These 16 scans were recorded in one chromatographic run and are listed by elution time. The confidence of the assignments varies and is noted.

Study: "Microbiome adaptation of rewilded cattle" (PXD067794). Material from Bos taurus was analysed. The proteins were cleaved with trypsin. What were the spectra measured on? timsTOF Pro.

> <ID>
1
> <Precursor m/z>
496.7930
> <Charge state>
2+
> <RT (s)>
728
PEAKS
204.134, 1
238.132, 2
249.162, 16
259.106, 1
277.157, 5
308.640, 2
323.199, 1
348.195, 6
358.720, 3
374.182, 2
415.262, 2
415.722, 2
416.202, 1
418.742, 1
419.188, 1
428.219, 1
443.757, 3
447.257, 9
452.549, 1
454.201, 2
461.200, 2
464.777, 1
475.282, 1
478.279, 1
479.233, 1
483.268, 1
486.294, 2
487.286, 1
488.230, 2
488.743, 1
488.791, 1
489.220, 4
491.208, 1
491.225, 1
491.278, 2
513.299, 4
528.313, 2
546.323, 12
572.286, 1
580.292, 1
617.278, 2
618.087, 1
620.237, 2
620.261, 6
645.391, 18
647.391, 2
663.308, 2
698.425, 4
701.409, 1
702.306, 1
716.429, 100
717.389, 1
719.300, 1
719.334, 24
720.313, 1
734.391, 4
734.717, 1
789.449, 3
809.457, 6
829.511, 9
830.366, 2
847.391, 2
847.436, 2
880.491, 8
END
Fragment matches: 204.13 [y2 +GK] | 475.28 [y5 +SLA] | 645.39 [y7 +IG] | 323.20 [y7 2+] | 716.43 [y8 +A] | 358.72 [y8 2+] | 277.16 [b2 +LY] | 348.20 [b3 +A] | 789.45 [b8] | 698.43 [y8-H2O] | 249.16 [a2]
Sequence: LYAIGSLAGK
P(correct): 80%

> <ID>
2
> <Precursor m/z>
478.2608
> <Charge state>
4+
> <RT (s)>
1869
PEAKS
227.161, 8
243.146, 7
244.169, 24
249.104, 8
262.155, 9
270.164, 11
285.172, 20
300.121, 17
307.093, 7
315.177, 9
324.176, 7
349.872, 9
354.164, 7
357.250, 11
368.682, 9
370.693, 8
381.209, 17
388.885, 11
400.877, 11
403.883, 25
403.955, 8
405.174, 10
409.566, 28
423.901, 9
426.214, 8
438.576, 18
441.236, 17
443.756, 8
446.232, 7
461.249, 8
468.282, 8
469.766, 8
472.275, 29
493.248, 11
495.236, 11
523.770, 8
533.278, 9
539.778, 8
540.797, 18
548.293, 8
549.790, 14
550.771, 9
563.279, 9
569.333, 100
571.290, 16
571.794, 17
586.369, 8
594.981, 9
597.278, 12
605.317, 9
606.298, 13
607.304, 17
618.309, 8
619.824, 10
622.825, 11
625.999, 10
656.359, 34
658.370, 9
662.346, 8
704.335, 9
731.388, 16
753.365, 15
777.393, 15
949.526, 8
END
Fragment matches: 244.17 [y2 +PK] | 357.25 [y3 +L] | 472.28 [y4 +D] | 569.33 [y5 +P] | 285.17 [y5 2+] | 656.36 [y6 +S] | 446.23 [y15 4+] | 606.30 [b5] | 753.37 [b6 +F] | 441.24 [b7 2+ +K] | 571.29 [b9 2+ +PY] | 777.39 [b13 2+] | 662.35 [b11-H2O 2+] | 300.12 [internal-SPD] | 571.79 [b9 2+ isotope]
Sequence: KPDQHFKPYLSPDLPK
P(correct): 99%
Explained intensity: 40%; Stretches of unproven order: P2-H5, P8-Y9, P15-K16

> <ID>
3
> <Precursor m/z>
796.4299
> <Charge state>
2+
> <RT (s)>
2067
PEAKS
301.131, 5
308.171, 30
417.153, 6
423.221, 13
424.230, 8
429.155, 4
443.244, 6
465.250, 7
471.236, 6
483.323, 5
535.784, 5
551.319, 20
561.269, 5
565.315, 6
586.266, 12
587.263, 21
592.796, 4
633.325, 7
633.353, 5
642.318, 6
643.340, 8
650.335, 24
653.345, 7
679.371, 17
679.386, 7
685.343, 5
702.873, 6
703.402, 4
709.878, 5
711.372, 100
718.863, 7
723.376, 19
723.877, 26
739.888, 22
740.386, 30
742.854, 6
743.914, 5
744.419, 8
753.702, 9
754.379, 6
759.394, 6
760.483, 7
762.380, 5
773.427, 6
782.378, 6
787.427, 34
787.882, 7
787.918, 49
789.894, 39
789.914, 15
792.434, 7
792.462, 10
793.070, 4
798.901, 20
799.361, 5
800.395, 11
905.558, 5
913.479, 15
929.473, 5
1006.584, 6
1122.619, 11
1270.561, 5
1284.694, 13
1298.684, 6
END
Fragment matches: 423.22 [y3 +EFK] | 551.32 [y4 +K] | 679.37 [y5 +Q] | 792.46 [y6 +I] | 905.56 [y7 +L] | 1006.58 [y8 +T] | 1284.69 [y10 +YD] | 711.37 [y11 2+ +H] | 739.89 [y12 2+ +G] | 308.17 [b3 +LGH] | 471.24 [b4 +Y] | 586.27 [b5 +D] | 800.40 [b7 +TL] | 913.48 [b8 +I] | 1298.68 [b11 +QKE] | 723.38 [b12 2+ +F] | 702.87 [y11-NH3 2+] | 782.38 [b7-H2O] | 443.24 [a4] | 787.43 [parent-H2O 2+] | 787.92 [parent-NH3 2+] | 301.13 [internal-HY] | 723.88 [b12 2+ isotope] | 740.39 [y12 2+ isotope]
Sequence: LGHYDTLIQKEFK
P(correct): 99%
Explained intensity: 58%; Stretches of unproven order: none

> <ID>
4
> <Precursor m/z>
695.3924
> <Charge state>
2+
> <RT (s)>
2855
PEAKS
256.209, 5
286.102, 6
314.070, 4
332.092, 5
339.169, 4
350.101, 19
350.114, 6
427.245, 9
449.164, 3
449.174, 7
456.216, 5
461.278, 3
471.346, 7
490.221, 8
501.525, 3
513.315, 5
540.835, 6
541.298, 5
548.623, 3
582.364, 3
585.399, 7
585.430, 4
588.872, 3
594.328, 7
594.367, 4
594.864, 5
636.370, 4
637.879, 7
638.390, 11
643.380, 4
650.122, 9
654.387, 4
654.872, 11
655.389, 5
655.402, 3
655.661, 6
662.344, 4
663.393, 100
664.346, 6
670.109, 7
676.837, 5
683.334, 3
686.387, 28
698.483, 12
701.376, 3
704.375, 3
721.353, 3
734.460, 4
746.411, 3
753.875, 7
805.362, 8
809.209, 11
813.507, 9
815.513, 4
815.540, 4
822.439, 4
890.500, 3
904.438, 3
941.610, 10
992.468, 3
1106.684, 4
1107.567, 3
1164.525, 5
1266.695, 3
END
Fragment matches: 585.40 [y5] | 698.48 [y6 +L] | 813.51 [y7 +D] | 941.61 [y8 +K] | 594.37 [y10 2+ +M(+15.99)V] | 637.88 [y11 2+ +S] | 350.10 [b3 +DSM(+15.99)] | 449.17 [b4 +V] | 805.36 [b7 +KDL] | 904.44 [b8 +V] | 286.10 [b3-CH4SO] | 332.09 [b3-H2O] | 663.39 [parent-CH4SO 2+] | 686.39 [parent-H2O 2+]
Sequence: DSM(+15.99)VKDLVVLVR
P(correct): 99%
Explained intensity: 48%; Stretches of unproven order: V9-R12

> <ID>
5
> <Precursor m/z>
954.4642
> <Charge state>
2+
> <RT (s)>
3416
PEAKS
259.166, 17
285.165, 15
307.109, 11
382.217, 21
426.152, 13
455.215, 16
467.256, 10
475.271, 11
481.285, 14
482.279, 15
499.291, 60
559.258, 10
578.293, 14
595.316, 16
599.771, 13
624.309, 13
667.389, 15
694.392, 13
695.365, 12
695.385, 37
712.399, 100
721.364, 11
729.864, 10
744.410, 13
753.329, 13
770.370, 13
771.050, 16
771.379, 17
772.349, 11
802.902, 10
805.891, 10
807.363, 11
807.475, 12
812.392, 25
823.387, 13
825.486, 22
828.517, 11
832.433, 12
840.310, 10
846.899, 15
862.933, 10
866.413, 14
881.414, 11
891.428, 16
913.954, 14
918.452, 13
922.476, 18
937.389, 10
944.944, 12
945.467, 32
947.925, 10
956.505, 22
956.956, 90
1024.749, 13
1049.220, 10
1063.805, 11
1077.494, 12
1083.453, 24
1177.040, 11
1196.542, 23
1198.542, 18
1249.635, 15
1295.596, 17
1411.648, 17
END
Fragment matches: 807.36 [y7] | 1083.45 [y9 +EM(+15.99)] | 1196.54 [y10 +L] | 1295.60 [y11 +V] | 812.39 [y14 2+ +TLN] | 499.29 [b6] | 712.40 [b8 +NV] | 825.49 [b9 +L] | 937.39 [y8-NH3] | 481.29 [b6-H2O] | 595.32 [b7-H2O] | 694.39 [b8-H2O] | 695.37 [b8-NH3] | 807.48 [b9-H2O] | 945.47 [parent-H2O 2+]
Sequence: GAGVTLNVLEM(+15.99)SSEDLEK
P(correct): 90%
Explained intensity: 34%; Stretches of unproven order: G1-V4, T5-L6, E10-M11, S12-K18

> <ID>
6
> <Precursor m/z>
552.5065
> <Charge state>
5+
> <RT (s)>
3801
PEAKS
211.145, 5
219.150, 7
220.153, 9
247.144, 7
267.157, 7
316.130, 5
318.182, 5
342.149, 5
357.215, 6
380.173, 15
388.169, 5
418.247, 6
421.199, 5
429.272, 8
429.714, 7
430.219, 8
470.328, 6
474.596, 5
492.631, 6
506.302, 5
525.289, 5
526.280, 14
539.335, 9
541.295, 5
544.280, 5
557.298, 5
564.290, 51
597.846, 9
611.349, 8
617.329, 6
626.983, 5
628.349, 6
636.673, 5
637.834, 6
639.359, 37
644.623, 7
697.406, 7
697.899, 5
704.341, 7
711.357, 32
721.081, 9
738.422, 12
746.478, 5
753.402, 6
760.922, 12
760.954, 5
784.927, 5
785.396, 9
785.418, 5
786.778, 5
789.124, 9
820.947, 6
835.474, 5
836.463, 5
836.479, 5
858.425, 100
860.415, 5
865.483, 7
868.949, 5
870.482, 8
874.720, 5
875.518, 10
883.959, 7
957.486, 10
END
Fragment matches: 526.28 [y6] | 639.36 [y7 +I] | 738.42 [y8 +V] | 835.47 [y9 +P] | 418.25 [y9 2+] | 784.93 [y16-H2O 2+] | 785.42 [y16-NH3 2+]
Sequence: ANAFVAELKDLDPARVNVPVIGGHAGK
P(correct): 60%

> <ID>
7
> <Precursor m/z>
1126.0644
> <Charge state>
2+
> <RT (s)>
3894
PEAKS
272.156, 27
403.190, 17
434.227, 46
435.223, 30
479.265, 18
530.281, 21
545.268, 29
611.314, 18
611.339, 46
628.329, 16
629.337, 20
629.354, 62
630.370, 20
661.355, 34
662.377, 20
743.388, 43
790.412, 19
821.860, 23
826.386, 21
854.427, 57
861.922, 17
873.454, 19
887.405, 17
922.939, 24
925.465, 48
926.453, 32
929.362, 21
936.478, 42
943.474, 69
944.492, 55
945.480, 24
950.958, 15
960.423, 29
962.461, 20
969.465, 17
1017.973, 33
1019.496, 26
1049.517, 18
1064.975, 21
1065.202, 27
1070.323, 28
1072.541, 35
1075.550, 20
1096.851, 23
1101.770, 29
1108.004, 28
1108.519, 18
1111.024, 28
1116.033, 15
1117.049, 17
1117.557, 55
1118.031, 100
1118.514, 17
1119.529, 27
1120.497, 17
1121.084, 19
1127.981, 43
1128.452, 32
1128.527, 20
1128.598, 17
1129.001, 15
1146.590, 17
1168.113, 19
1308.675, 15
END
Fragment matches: 434.23 [y4] | 661.36 [y6 +QV] | 936.48 [y8 +FQ] | 1308.68 [y11 +PQF] | 969.47 [y17 2+] | 530.28 [b5] | 629.35 [b6 +V] | 743.39 [b7 +N] | 943.47 [b9 +EA] | 611.34 [b6-H2O] | 854.43 [b8-H2O] | 925.47 [b9-H2O] | 926.45 [b9-NH3] | 1117.05 [parent-H2O 2+] | 1117.56 [parent-NH3 2+]
Sequence: LTVTDVNEAPQFFQQVSEAK
P(correct): 90%
Explained intensity: 33%; Stretches of unproven order: L1-V3, T4-D5, E8-A9, P10-F12, F13-Q14, Q15-V16, S17-K20

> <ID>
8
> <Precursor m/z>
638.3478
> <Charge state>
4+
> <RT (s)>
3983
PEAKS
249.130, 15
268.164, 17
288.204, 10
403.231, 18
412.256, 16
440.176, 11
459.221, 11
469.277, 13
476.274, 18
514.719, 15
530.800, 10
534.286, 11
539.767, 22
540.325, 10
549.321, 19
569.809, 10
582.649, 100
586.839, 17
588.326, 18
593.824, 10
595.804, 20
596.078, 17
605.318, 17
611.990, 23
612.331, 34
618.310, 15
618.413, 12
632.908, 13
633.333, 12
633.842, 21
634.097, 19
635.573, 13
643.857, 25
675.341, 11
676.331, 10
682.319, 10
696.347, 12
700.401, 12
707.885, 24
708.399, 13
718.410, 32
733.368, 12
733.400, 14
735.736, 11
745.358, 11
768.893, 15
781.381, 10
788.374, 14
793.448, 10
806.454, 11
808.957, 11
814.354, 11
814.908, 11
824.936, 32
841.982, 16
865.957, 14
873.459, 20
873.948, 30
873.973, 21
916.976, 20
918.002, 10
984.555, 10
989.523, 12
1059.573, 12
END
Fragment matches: 1059.57 [y9] | 586.84 [y10 2+ +L] | 643.86 [y11 2+ +N] | 707.89 [y12 2+ +Q] | 824.94 [y14 2+ +SF] | 873.46 [y15 2+ +P] | 582.65 [y15 3+] | 916.98 [y16 2+ +S] | 605.32 [b5] | 718.41 [b6 +L] | 989.52 [b9 +SPS] | 984.56 [y8-H2O] | 700.40 [b6-H2O] | 814.91 [b15-NH3 2+] | 633.84 [parent-H2O 4+] | 268.16 [internal-LGP] | 634.10 [parent-H2O 4+ isotope]
Sequence: KLDFTLSPSFQNLGPLIEQM(+15.99)KK
P(correct): 90%
Explained intensity: 37%; Stretches of unproven order: K1-T5, G14-K22

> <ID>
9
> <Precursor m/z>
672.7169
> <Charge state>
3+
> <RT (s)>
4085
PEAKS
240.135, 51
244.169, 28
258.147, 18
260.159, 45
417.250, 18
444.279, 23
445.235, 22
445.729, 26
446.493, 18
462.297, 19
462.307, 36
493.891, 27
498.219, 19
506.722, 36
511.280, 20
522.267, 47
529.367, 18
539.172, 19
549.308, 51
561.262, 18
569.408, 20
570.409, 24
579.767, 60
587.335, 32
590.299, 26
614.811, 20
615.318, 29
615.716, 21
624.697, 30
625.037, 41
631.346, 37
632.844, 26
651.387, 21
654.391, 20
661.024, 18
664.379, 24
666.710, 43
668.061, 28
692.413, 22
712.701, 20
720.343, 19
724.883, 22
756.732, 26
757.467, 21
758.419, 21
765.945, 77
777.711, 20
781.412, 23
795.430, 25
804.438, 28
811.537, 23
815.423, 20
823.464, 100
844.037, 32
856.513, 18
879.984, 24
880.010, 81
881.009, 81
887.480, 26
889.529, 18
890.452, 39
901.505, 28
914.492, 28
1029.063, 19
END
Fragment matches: 244.17 [y2 +PK] | 569.41 [y5 +VLL] | 811.54 [y8 +GGK] | 692.41 [y13 2+] | 765.95 [y14 2+ +F] | 823.46 [y15 2+ +D] | 880.01 [y16 2+ +L] | 258.15 [b3 +GSL] | 240.14 [b3-H2O] | 615.32 [b6-H2O] | 666.71 [parent-H2O 3+]
Sequence: GSLLDFLKSDEGGKVLLPK
P(correct): 90%
Explained intensity: 25%; Stretches of unproven order: G1-L3, L7-E11, G12-K14, V15-L17, P18-K19

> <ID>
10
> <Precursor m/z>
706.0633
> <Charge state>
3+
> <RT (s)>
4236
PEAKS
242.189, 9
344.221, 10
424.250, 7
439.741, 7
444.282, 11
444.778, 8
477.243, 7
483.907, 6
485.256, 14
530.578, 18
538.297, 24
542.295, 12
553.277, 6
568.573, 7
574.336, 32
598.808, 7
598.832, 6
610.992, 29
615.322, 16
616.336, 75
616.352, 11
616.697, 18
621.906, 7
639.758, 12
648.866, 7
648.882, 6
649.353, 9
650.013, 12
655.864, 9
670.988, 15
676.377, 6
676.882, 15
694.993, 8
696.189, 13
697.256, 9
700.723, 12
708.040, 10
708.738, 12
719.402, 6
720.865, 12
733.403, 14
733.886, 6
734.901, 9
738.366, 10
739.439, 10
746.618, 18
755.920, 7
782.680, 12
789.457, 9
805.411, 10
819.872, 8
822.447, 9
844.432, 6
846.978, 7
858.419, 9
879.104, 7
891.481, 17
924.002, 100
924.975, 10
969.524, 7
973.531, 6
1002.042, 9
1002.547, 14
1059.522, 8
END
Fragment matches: 538.30 [y4] | 822.45 [y7 +GNI] | 969.52 [y8 +F] | 485.26 [y8 2+] | 615.32 [y10 2+ +PY] | 846.98 [y14 2+] | 924.00 [y16 2+ +PG] | 616.34 [y16 3+] | 973.53 [y17 2+ +V] | 1002.04 [y18 2+ +G] | 424.25 [b5] | 444.28 [b9 2+] | 574.34 [b11 2+ +PY] | 676.38 [b13 2+ +FG] | 733.40 [b14 2+ +N] | 805.41 [y7-NH3] | 242.19 [a3] | 1002.55 [y18 2+ isotope]
Sequence: LGVPGPRPLPYFGNILSYR
P(correct): 99%
Explained intensity: 44%; Stretches of unproven order: P4-G5, P6-L9, P10-Y11, L16-R19

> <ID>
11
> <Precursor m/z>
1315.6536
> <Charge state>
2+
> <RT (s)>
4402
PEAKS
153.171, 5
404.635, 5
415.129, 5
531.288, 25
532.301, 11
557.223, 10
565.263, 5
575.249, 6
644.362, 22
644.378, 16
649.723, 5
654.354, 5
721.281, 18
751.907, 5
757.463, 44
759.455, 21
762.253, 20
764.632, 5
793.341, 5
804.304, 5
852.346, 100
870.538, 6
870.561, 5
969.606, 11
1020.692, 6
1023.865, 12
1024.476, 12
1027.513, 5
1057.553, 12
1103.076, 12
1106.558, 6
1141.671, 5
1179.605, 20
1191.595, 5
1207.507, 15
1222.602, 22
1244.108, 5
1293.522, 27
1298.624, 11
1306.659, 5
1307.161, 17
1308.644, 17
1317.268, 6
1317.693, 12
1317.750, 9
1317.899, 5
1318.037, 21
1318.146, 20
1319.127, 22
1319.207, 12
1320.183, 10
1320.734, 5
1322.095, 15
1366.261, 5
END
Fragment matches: 531.29 [y4] | 644.38 [y5 +L] | 757.46 [y6 +L] | 870.54 [y7 +L] | 969.61 [y8 +V] | 1057.55 [y18 2+] | 1222.60 [y21 2+ +SEN] | 852.35 [b8] | 557.22 [b6-NH3] | 1306.66 [parent-H2O 2+] | 1307.16 [parent-NH3 2+]
Sequence: SVSENGYDPQQNLNDVLLLQLDR
P(correct): 90%
Explained intensity: 37%; Stretches of unproven order: S1-V2, S3-N5, G6-D8, P9-D15, Q20-R23

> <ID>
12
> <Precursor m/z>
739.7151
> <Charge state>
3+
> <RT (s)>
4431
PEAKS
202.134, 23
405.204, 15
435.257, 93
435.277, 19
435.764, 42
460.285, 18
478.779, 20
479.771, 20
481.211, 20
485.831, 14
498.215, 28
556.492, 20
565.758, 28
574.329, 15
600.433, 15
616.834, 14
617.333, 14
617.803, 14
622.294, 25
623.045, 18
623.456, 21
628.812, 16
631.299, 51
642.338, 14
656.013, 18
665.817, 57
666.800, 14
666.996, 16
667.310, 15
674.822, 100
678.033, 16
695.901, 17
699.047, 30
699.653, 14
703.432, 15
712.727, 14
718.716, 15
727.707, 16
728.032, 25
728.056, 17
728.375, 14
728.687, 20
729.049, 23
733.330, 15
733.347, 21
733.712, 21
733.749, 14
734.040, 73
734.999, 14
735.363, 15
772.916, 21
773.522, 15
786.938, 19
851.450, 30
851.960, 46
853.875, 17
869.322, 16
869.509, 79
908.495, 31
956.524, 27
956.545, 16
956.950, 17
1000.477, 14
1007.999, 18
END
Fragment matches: 869.51 [y7] | 435.26 [y7 2+] | 956.55 [y8 +S] | 478.78 [y8 2+] | 786.94 [y13 2+] | 851.45 [y14 2+ +E] | 631.30 [b11 2+] | 674.82 [b12 2+ +S] | 498.22 [b5-H2O] | 565.76 [b10-H2O 2+] | 622.29 [b11-H2O 2+] | 665.82 [b12-H2O 2+] | 956.95 [b17-NH3 2+] | 733.71 [parent-H2O 3+] | 734.04 [parent-NH3 3+]
Sequence: EGESLEDLM(+15.99)KLSPEELLLR
P(correct): 60%

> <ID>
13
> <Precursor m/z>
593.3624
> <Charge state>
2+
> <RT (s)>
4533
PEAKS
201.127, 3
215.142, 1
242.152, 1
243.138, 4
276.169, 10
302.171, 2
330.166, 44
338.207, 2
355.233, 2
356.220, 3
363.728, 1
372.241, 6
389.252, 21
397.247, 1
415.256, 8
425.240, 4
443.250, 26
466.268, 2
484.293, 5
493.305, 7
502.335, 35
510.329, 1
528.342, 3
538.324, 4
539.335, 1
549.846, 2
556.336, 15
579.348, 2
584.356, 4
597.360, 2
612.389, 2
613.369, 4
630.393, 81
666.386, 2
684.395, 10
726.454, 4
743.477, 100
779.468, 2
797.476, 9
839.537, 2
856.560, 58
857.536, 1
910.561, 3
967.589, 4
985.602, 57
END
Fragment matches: 276.17 [y2 +TR] | 389.25 [y3 +L] | 502.34 [y4 +I] | 630.39 [y5 +Q] | 743.48 [y6 +L] | 372.24 [y6 2+] | 856.56 [y7 +I] | 985.60 [y8 +E] | 493.31 [y8 2+] | 549.85 [y9 2+ +L] | 201.13 [b2 +SL] | 330.17 [b3 +E] | 443.25 [b4 +I] | 556.34 [b5 +L] | 684.40 [b6 +Q] | 797.48 [b7 +I] | 910.56 [b8 +L] | 612.39 [y5-H2O] | 613.37 [y5-NH3] | 726.45 [y6-NH3] | 363.73 [y6-NH3 2+] | 839.54 [y7-NH3] | 967.59 [y8-H2O] | 425.24 [b4-H2O] | 538.32 [b5-H2O] | 666.39 [b6-H2O] | 779.47 [b7-H2O] | 302.17 [a3] | 415.26 [a4] | 528.34 [a5] | 584.36 [parent-H2O 2+] | 338.21 [internal-LEI-H2O] | 355.23 [internal-ILQ] | 356.22 [internal-LEI]
Sequence: SLEILQILTR
P(correct): 99%
Explained intensity: 96%; Stretches of unproven order: T9-R10

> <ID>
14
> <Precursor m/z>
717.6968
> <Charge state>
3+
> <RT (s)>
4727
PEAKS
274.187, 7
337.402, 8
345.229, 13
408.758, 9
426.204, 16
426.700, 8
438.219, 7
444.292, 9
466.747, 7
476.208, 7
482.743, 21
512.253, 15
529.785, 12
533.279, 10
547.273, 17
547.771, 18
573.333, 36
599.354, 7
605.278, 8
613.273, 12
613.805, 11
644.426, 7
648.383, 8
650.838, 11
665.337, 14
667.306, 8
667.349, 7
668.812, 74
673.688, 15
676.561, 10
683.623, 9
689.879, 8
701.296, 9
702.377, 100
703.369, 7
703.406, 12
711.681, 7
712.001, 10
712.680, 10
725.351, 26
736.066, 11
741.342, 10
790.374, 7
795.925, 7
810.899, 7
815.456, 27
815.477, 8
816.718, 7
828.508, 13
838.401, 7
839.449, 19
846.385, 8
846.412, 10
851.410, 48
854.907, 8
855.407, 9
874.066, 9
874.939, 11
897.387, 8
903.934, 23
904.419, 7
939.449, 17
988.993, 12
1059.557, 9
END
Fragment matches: 274.19 [y2 +VR] | 345.23 [y3 +A] | 444.29 [y4 +V] | 573.33 [y5 +E] | 702.38 [y6 +E] | 815.46 [y7 +L] | 529.79 [y9 2+ +DQ] | 650.84 [y11 2+ +LE] | 665.34 [b5] | 851.41 [b7 +DA] | 426.20 [b7 2+] | 482.74 [b8 2+ +L] | 547.27 [b9 2+ +E] | 668.81 [b11 2+ +DQ] | 725.35 [b12 2+ +L] | 903.93 [b15 2+ +EEV] | 939.45 [b16 2+ +A] | 988.99 [b17 2+ +V] | 711.68 [parent-H2O 3+] | 547.77 [b9 2+ isotope]
Sequence: FRDFVDALEDQLEEVAVR
P(correct): 99%
Explained intensity: 56%; Stretches of unproven order: F1-V5, D6-A7, D10-Q11

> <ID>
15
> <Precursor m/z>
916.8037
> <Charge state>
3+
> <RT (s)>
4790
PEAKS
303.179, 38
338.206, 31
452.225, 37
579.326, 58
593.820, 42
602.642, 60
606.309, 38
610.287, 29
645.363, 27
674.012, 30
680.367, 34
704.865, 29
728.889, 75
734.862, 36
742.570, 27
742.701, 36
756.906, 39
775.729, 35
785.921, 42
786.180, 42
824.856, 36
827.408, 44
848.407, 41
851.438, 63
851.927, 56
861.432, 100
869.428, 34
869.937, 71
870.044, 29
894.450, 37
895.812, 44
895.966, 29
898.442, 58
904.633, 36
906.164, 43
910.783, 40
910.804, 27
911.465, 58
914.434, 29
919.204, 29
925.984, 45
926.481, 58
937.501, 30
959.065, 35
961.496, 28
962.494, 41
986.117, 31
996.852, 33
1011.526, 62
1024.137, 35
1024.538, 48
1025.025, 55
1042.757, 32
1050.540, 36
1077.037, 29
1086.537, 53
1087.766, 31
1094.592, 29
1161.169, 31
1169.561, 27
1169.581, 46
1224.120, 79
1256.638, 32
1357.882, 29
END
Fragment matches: 303.18 [y3 +GAR] | 579.33 [y5 +YL] | 680.37 [y6 +T] | 827.41 [y7 +M(+15.99)] | 898.44 [y8 +A] | 1011.53 [y9 +L] | 1169.58 [y11 +SA] | 1256.64 [y12 +S] | 728.89 [y14 2+ +SI] | 894.45 [y17 2+ +SPF] | 1024.54 [y19 2+ +FL] | 848.41 [b7] | 961.50 [b8 +L] | 869.43 [b16 2+] | 925.98 [b17 2+ +L] | 1077.04 [b20-NH3 2+] | 910.80 [parent-H2O 3+] | 869.94 [b16 2+ isotope] | 926.48 [b17 2+ isotope]
Sequence: SEKENIFLSPFSISSALAM(+15.99)TYLGAR
P(correct): 99%
Explained intensity: 33%; Stretches of unproven order: S1-I6, S9-F11, S12-I13, S15-A16, Y21-L22, G23-R25

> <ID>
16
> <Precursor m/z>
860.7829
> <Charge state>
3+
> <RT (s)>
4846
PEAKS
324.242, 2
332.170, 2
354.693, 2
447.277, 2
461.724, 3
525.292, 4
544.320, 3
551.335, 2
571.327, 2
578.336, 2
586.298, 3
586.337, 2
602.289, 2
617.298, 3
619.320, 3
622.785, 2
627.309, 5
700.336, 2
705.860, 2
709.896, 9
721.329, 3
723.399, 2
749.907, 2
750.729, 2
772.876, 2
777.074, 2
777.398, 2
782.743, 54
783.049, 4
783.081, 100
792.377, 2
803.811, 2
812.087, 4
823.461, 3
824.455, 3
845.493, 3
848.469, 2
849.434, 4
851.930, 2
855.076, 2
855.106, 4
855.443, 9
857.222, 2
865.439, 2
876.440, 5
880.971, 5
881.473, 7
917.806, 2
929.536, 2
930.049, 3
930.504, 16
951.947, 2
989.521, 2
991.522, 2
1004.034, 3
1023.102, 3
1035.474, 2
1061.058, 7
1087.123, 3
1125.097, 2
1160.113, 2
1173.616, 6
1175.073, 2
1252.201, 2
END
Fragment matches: 571.33 [y5] | 354.69 [y6 2+ +H] | 525.29 [y9 2+ +DIL] | 709.90 [y13 2+] | 823.46 [y15 2+ +NI] | 880.97 [y16 2+ +D] | 930.50 [y17 2+ +V] | 1004.03 [y18 2+ +F] | 1061.06 [y19 2+ +N] | 1125.10 [y20 2+ +Q] | 1173.62 [y21 2+ +P] | 782.74 [y21 3+] | 721.33 [b6] | 855.11 [parent-NH3 3+] | 783.08 [y21 3+ isotope] | 855.44 [parent-NH3 3+ isotope] | 881.47 [y16 2+ isotope]
Sequence: FSPQNFVDNIGQALDILHAEVPR
P(correct): 99%
Explained intensity: 67%; Stretches of unproven order: F1-S2, N9-I10, G11-L14, D15-L17, A19-R23